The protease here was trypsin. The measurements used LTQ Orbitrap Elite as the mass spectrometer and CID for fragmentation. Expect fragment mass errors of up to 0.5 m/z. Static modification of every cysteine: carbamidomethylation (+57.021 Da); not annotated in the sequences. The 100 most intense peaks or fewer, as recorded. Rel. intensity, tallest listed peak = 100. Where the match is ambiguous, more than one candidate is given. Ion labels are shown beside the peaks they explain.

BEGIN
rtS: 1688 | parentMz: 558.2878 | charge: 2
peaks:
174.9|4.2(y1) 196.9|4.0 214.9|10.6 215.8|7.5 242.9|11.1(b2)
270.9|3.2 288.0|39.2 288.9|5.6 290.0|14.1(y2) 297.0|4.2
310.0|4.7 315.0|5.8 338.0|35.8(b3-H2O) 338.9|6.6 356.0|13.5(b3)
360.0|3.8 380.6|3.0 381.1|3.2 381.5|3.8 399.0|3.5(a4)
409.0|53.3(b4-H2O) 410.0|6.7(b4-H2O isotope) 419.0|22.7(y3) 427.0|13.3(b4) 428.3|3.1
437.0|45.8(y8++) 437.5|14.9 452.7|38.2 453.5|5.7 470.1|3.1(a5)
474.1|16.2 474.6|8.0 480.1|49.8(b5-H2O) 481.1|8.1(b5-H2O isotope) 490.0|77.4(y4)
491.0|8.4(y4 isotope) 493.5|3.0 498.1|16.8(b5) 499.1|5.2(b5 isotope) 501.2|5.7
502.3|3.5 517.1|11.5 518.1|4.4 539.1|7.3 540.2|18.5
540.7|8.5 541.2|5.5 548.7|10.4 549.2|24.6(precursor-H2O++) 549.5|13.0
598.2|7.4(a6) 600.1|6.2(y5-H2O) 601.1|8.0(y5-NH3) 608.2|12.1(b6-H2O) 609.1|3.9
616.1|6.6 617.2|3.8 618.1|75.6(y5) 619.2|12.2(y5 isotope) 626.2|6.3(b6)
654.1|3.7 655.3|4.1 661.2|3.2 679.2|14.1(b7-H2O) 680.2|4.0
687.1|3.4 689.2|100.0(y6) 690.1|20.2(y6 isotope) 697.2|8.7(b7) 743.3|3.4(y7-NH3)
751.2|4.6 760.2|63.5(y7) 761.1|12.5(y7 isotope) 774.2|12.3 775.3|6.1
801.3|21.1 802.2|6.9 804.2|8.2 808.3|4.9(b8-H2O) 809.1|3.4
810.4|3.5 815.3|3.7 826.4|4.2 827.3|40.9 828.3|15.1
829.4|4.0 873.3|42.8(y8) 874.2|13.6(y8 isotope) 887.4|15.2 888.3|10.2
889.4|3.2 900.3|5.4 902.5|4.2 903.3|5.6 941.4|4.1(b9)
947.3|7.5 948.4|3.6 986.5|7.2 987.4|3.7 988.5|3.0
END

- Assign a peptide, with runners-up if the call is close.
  {"EILAAQAEDR": 0.99}

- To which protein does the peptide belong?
  Histidine--tRNA ligase (hisS, B5ZRD0, Rhizobium leguminosarum), residues 491 to 500 (not unique: other genes encoding it, 1).